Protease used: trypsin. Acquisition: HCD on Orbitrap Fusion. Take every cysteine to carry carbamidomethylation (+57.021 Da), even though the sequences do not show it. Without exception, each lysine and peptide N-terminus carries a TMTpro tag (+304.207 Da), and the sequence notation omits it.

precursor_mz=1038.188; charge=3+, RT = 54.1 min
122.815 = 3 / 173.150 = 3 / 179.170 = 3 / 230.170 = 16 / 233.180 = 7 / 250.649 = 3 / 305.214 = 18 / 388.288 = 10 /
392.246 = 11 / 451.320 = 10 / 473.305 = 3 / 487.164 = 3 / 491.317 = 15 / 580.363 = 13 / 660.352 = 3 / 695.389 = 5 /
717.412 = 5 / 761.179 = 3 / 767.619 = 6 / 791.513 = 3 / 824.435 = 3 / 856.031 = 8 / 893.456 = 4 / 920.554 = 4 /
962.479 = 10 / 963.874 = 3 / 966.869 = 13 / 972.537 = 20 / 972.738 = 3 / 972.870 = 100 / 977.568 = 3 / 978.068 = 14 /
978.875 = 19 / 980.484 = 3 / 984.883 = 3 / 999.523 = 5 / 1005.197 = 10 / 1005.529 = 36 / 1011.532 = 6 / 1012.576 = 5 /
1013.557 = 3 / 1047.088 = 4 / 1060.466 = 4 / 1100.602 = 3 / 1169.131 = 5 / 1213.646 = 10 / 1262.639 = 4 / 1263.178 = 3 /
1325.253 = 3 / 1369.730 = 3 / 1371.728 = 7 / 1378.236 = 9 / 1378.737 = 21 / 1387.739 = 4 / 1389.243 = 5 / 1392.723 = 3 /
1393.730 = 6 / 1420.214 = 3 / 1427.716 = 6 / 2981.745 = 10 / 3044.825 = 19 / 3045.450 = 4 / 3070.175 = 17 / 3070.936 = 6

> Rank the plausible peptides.
SVPEKKEEDS(ph)S(ph)EDEK
P(correct): 0.99

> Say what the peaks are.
{"305.214": "whole tag", "392.246": "b1", "451.320": "y1", "473.305": "b2-H2O", "491.317": "b2", "580.363": "y2", "695.389": "y3", "717.412": "b4", "791.513": "b6++", "824.435": "y4", "856.031": "b7++", "893.456": "y5-H3PO4", "920.554": "b8++", "978.068": "b9++", "1005.529": "p-H3PO4+++", "1012.576": "b10-H3PO4++", "1060.466": "y6-H3PO4", "1262.639": "y13-H3PO4++"}

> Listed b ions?
b1, b2, b4, b6, b7, b8 and b9.